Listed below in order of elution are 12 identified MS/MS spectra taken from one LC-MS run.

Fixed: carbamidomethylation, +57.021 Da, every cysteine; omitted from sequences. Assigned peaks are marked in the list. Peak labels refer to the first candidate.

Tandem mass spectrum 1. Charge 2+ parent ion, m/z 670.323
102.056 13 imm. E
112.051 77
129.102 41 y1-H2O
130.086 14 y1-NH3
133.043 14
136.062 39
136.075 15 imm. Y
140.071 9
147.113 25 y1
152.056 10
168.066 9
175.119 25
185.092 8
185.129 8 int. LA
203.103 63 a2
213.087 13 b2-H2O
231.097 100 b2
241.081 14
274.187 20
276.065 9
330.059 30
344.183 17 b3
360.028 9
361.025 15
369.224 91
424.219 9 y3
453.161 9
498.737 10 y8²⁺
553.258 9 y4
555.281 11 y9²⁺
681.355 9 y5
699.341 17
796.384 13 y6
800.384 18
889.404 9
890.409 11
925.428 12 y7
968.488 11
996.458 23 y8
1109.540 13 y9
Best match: TELAEDKENYK [0.99]
Formula: C57H90N14O23
Calculated mass: 1338.6303 Da
Bonds covered: 8 of 10
From protein: Heat shock protein HSP 90-alpha (HSP90AA1, P07900)

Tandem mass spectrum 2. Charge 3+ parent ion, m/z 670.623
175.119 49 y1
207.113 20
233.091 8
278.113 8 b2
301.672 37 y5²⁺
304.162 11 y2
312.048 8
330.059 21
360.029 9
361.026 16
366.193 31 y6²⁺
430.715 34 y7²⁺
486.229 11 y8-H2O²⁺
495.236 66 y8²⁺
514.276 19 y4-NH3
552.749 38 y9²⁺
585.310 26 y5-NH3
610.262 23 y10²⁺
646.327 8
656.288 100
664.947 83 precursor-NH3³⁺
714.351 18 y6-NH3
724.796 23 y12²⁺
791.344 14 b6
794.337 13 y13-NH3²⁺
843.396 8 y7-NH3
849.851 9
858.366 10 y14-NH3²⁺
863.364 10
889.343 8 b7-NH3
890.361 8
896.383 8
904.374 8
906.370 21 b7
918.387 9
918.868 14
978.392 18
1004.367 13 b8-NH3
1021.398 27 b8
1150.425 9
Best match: [Carbamyl]-AYQRNDDDEEEAARER [0.99]
Formula: C78H120N28O35
Calculated mass: 2008.8471 Da
Bonds covered: 10 of 15
From protein: Caldesmon (CALD1, Q05682)

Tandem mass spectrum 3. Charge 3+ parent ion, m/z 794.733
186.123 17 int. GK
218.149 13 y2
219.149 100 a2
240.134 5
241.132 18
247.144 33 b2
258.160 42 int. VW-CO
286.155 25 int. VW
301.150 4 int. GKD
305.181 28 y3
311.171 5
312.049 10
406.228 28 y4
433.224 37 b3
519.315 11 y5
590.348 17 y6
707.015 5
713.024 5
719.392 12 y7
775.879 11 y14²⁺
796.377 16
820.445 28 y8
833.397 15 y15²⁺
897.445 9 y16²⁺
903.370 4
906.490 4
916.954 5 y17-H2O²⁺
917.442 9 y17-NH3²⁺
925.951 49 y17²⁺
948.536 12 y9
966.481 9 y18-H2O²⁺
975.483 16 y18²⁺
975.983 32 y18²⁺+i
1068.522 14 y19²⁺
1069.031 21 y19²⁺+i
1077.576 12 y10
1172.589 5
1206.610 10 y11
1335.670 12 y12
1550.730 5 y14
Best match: FVWVGKDSQEEEKTEALTSAK [0.99]
Formula: C105H164N26O37
Calculated mass: 2381.1751 Da
Bonds covered: 17 of 20
From protein: Gelsolin (GSN, P06396)

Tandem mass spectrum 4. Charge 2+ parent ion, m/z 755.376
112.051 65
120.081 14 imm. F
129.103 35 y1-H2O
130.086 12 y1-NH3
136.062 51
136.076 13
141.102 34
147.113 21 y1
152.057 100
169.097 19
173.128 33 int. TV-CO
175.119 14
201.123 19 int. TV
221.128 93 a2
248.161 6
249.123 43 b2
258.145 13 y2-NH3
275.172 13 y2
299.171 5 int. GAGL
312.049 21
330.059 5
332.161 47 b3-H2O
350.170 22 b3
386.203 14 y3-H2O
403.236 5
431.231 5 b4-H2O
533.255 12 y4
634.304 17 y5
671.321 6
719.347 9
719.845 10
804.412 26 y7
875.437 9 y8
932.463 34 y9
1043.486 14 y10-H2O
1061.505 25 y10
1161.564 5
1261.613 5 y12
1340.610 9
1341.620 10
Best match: TFTVEGAGLTEEQK [0.99]
Formula: C65H104N16O25
Calculated mass: 1508.7359 Da
Bonds covered: 10 of 13
From protein: Protein-glutamine gamma-glutamyltransferase 2 (TGM2, P21980)

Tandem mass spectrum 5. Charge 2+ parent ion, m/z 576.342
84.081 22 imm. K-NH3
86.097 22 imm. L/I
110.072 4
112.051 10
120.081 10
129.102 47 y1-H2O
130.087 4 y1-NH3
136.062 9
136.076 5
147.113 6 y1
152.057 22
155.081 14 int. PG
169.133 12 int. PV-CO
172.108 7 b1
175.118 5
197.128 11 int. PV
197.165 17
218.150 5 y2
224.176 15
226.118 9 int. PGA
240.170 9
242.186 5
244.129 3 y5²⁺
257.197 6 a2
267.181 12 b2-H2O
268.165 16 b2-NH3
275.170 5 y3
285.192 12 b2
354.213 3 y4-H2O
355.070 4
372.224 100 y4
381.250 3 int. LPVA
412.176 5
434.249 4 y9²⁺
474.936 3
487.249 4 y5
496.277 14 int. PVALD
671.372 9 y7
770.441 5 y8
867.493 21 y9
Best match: [Carbamyl]-KLPVALDPGAK [0.99]
Formula: C52H90N14O15
Calculated mass: 1150.6710 Da
Bonds covered: 9 of 10
From protein: Dolichyl-diphosphooligosaccharide--protein glycosyltransferase subunit 1 (RPN1, P04843)

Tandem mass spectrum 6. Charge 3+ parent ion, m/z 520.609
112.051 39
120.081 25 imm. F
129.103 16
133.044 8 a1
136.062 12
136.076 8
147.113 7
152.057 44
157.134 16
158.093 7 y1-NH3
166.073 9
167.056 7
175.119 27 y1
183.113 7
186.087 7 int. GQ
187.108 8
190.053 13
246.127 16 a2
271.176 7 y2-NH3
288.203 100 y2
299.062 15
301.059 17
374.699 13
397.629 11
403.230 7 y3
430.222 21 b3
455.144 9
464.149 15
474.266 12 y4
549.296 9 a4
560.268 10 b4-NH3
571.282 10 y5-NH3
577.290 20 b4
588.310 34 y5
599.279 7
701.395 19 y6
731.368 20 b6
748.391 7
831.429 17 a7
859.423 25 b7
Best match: CLRFPGQLNADLR [0.99]
Formula: C67H110N22O19S
Calculated mass: 1558.8038 Da
Bonds covered: 9 of 12

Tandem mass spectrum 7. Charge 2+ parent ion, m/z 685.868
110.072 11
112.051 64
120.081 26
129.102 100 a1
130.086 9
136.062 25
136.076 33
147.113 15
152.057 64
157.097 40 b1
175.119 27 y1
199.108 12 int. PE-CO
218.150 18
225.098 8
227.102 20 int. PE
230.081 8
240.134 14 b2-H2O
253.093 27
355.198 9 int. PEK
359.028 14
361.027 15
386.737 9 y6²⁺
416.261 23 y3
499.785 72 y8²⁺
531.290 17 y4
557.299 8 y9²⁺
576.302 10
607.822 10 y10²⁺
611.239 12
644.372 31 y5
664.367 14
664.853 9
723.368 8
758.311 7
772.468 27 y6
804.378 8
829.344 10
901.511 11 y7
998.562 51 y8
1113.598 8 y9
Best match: [Carbamyl]-ITDPEKLDQIR [0.99]
Formula: C58H99N17O21
Calculated mass: 1369.7201 Da
Bonds covered: 9 of 10
From protein: T-complex protein 1 subunit alpha (TCP1, P17987)
Another precursor seems to contribute: DHGETAFAVYDKFSVGDAK [z=3] - y1 at 147.11, y2 at 218.15, b2 at 253.09, y6 at 576.30, b6 at 611.24, y7 at 723.37, b7 at 758.31, b8 at 829.34

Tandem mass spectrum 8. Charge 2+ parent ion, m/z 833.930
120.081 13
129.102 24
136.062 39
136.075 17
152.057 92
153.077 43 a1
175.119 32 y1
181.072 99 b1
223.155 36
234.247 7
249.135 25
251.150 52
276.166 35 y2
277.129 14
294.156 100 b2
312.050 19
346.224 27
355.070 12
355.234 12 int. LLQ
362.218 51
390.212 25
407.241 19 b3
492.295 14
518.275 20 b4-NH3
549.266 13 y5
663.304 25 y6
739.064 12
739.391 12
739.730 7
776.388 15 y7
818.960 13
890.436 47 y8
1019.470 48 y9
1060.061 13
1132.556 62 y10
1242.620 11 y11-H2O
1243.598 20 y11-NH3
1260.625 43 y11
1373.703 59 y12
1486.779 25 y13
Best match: [Carbamyl]-HLLQLENINSGETR [0.99]
Formula: C69H115N23O25
Calculated mass: 1665.8434 Da
Bonds covered: 11 of 13
From protein: Tyrosine-protein phosphatase non-receptor type 2 (PTPN2, P17706)

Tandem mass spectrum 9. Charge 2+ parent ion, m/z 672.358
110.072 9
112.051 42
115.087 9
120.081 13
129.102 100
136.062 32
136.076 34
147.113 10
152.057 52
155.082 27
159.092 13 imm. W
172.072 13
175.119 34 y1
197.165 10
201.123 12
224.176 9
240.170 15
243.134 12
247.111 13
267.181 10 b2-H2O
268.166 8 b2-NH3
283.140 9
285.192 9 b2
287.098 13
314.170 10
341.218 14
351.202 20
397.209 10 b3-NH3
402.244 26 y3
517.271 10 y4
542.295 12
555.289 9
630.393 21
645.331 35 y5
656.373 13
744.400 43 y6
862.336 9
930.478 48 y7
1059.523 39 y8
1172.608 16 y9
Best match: [Carbamyl]-KLEWVQDNIR [0.99]
Formula: C59H94N18O18
Calculated mass: 1342.6993 Da
Bonds covered: 8 of 9
From protein: Pre-mRNA-processing factor 6 (PRPF6, O94906)

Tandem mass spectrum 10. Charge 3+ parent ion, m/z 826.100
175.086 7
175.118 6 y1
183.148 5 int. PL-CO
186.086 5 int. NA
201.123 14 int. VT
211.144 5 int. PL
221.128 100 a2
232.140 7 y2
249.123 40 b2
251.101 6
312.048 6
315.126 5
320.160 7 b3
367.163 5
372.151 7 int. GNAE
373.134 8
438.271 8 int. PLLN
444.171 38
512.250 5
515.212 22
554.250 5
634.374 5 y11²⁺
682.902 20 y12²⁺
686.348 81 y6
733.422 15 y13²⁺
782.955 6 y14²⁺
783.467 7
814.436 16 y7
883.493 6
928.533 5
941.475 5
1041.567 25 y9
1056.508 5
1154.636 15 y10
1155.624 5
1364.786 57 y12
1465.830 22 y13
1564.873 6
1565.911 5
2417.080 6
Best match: TFAGYGNAEVTPLLNLKPVEEGR picked at isotope +1 [0.85]
Formula: C111H175N29O35
Calculated mass: 2474.2805 Da
Bonds covered: 12 of 22
From protein: Survival of motor neuron-related-splicing factor 30 (SMNDC1, O75940)

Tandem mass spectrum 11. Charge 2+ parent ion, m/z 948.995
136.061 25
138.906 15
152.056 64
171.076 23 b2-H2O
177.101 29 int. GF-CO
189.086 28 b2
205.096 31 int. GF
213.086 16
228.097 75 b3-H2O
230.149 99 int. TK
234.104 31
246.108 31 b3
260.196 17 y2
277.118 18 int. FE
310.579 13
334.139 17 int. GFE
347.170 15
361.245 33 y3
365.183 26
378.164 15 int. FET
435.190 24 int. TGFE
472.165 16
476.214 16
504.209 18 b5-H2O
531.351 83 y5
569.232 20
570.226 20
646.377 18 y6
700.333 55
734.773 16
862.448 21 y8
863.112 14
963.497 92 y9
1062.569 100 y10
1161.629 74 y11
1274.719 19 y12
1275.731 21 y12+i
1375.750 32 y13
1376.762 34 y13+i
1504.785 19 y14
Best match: STGFETLVVTSEDGITKI [0.99]
Formula: C83H137N19O31
Calculated mass: 1895.9728 Da
Bonds covered: 13 of 17
From protein: Enoyl-CoA delta isomerase 2 (ECI2, O75521)

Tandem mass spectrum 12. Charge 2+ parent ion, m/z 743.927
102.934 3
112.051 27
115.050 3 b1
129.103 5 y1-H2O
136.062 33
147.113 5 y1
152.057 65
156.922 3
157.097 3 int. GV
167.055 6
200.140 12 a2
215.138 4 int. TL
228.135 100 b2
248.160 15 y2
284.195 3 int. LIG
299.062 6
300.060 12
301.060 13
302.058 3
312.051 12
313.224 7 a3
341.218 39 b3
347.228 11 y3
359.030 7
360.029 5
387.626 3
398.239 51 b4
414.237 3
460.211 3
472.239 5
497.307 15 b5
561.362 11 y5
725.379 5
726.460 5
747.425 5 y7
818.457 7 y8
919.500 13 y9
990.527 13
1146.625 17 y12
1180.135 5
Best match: [Carbamyl]-ALIGVATAADTLVTK [0.99]
Formula: C65H115N17O22
Calculated mass: 1485.8403 Da
Bonds covered: 12 of 14
From protein: Palmitoyl-protein thioesterase ABHD10, mitochondrial (ABHD10, Q9NUJ1)

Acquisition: The biological source of the sample is Homo sapiens. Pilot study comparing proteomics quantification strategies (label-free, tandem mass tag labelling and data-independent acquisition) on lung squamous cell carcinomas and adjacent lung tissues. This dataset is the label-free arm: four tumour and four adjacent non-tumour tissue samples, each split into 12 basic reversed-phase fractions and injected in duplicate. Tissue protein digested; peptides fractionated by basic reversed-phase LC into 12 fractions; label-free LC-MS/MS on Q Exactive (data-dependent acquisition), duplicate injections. Conditions of this sample: material: lung tissue; clinical group: lung squamous cell carcinoma tumor; method: label-free LC-MS/MS, Q Exactive, basic reversed-phase fractionation; fraction: bRPLC fraction 05. The peptide ions were fragmented by HCD.